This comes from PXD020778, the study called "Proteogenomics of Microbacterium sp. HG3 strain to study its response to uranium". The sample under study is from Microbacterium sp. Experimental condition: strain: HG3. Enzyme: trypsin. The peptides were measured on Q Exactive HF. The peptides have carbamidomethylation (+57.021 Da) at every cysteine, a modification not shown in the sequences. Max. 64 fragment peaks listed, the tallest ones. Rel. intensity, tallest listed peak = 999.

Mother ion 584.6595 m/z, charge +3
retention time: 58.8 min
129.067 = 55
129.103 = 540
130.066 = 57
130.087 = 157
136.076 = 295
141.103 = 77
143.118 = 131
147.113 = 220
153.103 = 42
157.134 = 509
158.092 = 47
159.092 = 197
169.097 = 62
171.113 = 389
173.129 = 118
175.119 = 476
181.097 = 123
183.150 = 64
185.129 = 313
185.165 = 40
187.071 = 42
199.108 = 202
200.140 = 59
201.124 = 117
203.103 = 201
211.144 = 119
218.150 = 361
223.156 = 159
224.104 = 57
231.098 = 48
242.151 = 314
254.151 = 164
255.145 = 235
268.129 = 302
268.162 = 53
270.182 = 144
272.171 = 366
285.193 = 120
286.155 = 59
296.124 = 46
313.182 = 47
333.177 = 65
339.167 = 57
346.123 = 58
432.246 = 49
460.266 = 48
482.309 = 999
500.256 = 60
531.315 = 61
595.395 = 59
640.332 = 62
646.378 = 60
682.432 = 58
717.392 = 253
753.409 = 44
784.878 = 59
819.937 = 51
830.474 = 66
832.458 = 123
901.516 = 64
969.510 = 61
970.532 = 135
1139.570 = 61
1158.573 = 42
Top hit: LGVLERDGETSLPLPR
P(correct): 99%
Alternative assignments: none found
Modified residues: none
Theoretical neutral mass: 1750.9577 Da
Precursor mass error: -0.6 ppm
Matched intensity: 32%
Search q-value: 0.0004
Order taken from the database: L4-E9, P13-L14
Explained peaks: 482.309: y4 | 175.119: y1 | 171.113: b2 | 272.171: y2 | 255.145: y2-NH3 | 270.182: b3 | 143.118: a2 | 969.510: b9 | 1139.570: b11-H2O | 595.395: y5 | 682.432: y6 | 819.937: y15++ | 158.092: y1-NH3 | 153.103: b2-H2O